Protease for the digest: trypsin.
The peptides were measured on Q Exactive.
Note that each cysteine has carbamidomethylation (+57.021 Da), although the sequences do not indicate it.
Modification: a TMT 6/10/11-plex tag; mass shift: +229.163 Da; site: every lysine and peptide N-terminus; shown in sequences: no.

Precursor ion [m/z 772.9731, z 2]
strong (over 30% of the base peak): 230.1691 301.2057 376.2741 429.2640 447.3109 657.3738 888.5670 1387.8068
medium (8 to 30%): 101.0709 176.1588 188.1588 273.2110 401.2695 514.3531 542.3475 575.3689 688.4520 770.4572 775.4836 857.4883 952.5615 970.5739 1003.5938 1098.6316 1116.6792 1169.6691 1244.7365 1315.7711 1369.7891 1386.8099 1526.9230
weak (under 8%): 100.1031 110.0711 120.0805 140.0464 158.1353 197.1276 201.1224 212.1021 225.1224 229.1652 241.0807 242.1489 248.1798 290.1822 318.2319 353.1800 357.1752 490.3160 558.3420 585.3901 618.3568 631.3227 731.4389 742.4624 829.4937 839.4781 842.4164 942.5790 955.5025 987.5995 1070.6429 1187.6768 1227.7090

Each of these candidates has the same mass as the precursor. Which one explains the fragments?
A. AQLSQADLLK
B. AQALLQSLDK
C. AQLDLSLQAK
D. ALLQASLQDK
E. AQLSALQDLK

Option C. How many b and y ions does each candidate match? 8 for A, 6 for B, 18 for C, 4 for D and 8 for E.

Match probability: 0.99
Explained peaks:
101.0709	imm Q
201.1224	LS internal
230.1691	intact tag
242.1489	QL internal
273.2110	a1
301.2057	b1
357.1752	QLD internal
376.2741	y1
401.2695	a2
429.2640	b2
447.3109	y2
514.3531	a3
542.3475	b3
558.3420	y3-NH3
575.3689	y3
657.3738	b4
688.4520	y4
742.4624	a5
770.4572	b5
775.4836	y5
829.4937	a6
839.4781	b6-H2O
857.4883	b6
888.5670	y6
942.5790	a7
952.5615	b7-H2O
970.5739	b7
1003.5938	y7
1070.6429	a8
1098.6316	b8
1116.6792	y8
1169.6691	b9
1227.7090	y9-NH3
1244.7365	y9